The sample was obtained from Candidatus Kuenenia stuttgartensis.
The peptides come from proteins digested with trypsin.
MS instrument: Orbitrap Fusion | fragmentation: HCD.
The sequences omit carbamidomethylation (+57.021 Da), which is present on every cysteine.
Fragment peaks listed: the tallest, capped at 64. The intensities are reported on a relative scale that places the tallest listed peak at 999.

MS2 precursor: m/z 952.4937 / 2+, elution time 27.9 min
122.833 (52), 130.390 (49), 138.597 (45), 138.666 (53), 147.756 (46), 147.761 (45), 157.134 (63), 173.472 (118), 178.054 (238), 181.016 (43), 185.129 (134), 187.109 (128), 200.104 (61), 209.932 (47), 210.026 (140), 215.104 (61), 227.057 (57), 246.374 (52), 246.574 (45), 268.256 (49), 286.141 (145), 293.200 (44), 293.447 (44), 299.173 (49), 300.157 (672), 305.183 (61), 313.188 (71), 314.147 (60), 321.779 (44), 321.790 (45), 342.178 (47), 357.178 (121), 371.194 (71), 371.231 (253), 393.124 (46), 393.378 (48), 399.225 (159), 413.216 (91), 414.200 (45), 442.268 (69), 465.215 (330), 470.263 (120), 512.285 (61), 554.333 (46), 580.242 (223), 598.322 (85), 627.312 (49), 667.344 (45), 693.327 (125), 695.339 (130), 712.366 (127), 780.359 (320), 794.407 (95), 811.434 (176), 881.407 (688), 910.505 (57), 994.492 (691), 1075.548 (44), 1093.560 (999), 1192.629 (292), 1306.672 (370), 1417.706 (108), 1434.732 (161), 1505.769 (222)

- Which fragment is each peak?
  a(2) (157.134), b(2) (185.129), internal DV-CO (187.109), internal AQ (200.104), internal DV (215.104), internal ADV (286.141), internal VAQ (299.173), b(3) (300.157), y(3) (305.183), internal NVV (313.188), internal AQN (314.147), internal QNV (342.178), internal ADVA (357.178), a(4) (371.231), b(4) (399.225), internal VAQN (413.216), internal DVAQ (414.200), a(5) (442.268), y(4) (465.215), b(5) (470.263), y(5) (580.242), b(6) (598.322), y(6) (693.327), b(7)-NH3 (695.339), b(7) (712.366), y(7) (780.359), b(8)-NH3 (794.407), b(8) (811.434), y(8) (881.407), b(9) (910.505), y(9) (994.492), y(10)-H2O (1075.548), y(10) (1093.560), y(11) (1192.629), y(12) (1306.672), y(13)-NH3 (1417.706), y(13) (1434.732), y(14) (1505.769)

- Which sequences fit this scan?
  1. LADVAQNVVITSLDCGTK, probability 0.99

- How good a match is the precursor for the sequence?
  Using the theoretical m/z of 952.4933, one obtains an error of +0.4 ppm.

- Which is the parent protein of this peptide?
  DNA-directed RNA polymerase subunit beta' (rpoC, Q1Q127, Kuenenia stuttgartiensis), residues 790 to 807.

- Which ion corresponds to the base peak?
  The annotation at m/z 1093.560 is y(10), which stands for the last 10 residues (VITSLDCGTK), charge 1+.

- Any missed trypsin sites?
  The peptide contains none.